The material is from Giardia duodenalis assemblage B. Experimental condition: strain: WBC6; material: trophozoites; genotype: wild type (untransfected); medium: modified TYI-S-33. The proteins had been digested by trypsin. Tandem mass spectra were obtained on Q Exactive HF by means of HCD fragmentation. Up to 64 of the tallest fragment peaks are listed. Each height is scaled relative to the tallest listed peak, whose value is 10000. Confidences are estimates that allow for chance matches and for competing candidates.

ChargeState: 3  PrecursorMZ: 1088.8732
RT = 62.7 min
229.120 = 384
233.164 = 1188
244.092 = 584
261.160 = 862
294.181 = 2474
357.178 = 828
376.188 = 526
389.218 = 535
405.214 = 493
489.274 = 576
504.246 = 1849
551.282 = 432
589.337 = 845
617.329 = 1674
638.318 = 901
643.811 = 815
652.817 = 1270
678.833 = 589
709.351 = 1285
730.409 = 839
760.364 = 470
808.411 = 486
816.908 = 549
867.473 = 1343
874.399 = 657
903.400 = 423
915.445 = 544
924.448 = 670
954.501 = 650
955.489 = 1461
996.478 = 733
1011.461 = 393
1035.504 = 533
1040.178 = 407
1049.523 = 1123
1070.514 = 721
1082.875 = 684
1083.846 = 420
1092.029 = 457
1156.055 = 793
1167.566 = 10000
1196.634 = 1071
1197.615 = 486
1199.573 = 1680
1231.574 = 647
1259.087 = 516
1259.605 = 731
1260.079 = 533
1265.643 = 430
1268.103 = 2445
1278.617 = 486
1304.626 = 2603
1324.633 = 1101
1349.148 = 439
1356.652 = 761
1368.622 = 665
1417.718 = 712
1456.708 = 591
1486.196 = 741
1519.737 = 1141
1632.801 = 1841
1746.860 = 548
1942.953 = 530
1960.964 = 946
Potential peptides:
1) FLQDLIHSELC(+57.02)YINTLHPDFVASQEFK (prob. 0.99)
Modified residues: carbamidomethylation on C11 | Elemental formula: C150H222N36O44S | Error: +0.5 ppm | Intensity explained: 84% | Bonds covered: 22 of 26 | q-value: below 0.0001 | From protein: Dynamin GTPase (QR46_4229, A0A132NNZ5) | Species: Giardia duodenalis | Residues whose order the peaks leave open: F1-L2, E9-L10, Q24-E25, F26-K27
Labelled peaks: {"294.181": "y(2)+", "551.282": "y(4)+", "638.318": "y(5)+", "709.351": "y(6)+", "808.411": "y(7)+", "955.489": "y(8)+", "1070.514": "y(9)+", "1167.566": "y(10)+", "1304.626": "y(11)+", "652.817": "y(11)++", "1417.718": "y(12)+", "1156.055": "y(19)++", "1199.573": "y(20)++", "1268.103": "y(21)++", "1324.633": "y(22)++", "261.160": "b(2)+", "389.218": "b(3)+", "504.246": "b(4)+", "617.329": "b(5)+", "730.409": "b(6)+", "867.473": "b(7)+", "954.501": "b(8)+", "1196.634": "b(10)+", "1356.652": "b(11)+", "678.833": "b(11)++", "1519.737": "b(12)+", "760.364": "b(12)++", "1632.801": "b(13)+", "816.908": "b(13)++", "1746.860": "b(14)+", "924.448": "b(15)++", "1960.964": "b(16)+", "1049.523": "b(17)++", "405.214": "y(3)-H2O+", "643.811": "y(11)-H2O++", "1259.087": "y(21)-H2O++", "915.445": "b(15)-H2O++", "1942.953": "b(16)-H2O+", "1349.148": "b(23)-NH3++", "233.164": "a(2)+", "589.337": "a(5)+", "1082.875": "parent-H2O+++", "229.120": "DL internal", "244.092": "QD internal", "357.178": "LQD internal"}